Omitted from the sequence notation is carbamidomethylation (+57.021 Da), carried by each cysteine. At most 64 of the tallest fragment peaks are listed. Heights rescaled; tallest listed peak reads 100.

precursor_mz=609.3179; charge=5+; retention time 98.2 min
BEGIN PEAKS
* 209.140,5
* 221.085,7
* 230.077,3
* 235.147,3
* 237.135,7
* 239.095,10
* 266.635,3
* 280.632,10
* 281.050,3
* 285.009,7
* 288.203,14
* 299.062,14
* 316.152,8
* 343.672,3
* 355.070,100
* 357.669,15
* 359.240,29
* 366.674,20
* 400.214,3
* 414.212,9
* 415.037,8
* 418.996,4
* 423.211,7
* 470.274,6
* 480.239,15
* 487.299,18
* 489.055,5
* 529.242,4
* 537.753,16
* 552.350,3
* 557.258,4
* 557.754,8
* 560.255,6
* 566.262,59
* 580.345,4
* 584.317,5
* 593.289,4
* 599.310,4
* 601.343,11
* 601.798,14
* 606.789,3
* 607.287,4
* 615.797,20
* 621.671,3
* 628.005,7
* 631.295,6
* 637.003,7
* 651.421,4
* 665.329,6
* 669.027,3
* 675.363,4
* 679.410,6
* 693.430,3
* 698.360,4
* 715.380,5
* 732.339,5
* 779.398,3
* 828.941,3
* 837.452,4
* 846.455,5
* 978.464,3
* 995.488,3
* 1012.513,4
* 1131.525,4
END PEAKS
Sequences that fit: unidentified

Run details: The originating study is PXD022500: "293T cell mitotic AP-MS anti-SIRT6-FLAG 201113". The sample analysed here came from Homo sapiens. The digest was prepared with trypsin. Note that the data were acquired on Q Exactive HF with HCD fragmentation.